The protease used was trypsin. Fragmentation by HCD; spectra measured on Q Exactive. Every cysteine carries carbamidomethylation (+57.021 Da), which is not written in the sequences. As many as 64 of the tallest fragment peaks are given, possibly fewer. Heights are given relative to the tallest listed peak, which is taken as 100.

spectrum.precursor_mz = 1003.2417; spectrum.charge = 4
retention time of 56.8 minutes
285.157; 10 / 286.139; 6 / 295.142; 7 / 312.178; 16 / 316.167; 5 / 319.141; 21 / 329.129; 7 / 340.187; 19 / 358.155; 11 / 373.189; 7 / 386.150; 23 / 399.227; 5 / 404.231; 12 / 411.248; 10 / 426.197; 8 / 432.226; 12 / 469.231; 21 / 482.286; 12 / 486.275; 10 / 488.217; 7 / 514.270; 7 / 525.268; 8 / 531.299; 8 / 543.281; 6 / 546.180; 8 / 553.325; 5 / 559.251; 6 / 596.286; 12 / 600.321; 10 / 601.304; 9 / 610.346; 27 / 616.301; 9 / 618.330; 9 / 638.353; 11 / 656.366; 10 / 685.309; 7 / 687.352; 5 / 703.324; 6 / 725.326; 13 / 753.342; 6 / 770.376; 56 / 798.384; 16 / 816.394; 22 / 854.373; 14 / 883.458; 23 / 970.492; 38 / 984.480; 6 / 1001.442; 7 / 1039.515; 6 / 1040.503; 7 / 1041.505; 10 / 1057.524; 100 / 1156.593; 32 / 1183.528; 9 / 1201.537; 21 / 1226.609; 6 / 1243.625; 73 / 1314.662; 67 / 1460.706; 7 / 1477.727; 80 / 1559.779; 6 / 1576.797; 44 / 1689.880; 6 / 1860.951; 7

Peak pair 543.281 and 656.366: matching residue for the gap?
The two peaks differ by 113.085; this matches leucine or isoleucine (L/I), residue mass 113.084.

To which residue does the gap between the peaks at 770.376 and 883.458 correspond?
The gap is 113.082, which matches leucine or isoleucine (L/I), residue mass 113.084.

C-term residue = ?
Residue: arginine (R).

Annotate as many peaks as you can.
312.18: y2
411.25: y3
482.29: y4
553.33: y5
610.35: y6
770.38: y7
883.46: y8
970.49: y9
1057.52: y10
1156.59: y11
1243.63: y12
1314.66: y13
1477.73: y14
1576.80: y15
1689.88: y16
1860.95: y18
543.28: b5
656.37: b6
816.39: b7
984.48: b9
1041.51: b10
1201.54: b11
753.34: y7-17
1039.52: y10-18
1040.50: y10-17
1226.61: y12-17
1460.71: y14-17
1559.78: y15-17
426.20: b4-18
525.27: b5-18
638.35: b6-18
798.38: b7-18
1183.53: b11-18
285.16: internal-GNI
286.14: internal-ADV
319.14: internal-FGN
329.13: internal-CPA
340.19: internal-PLE
373.19: internal-VLC
386.15: internal-CPAG
399.23: internal-ADVL
432.23: internal-FGNI
469.23: internal-PLEE
488.22: internal-DVLC
596.29: internal-PAGCPL
616.30: internal-PLEEF

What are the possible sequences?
{"EKADVLCPAGCPLEEFSVFGNIVYASVSSICGAAVHR": "99%"}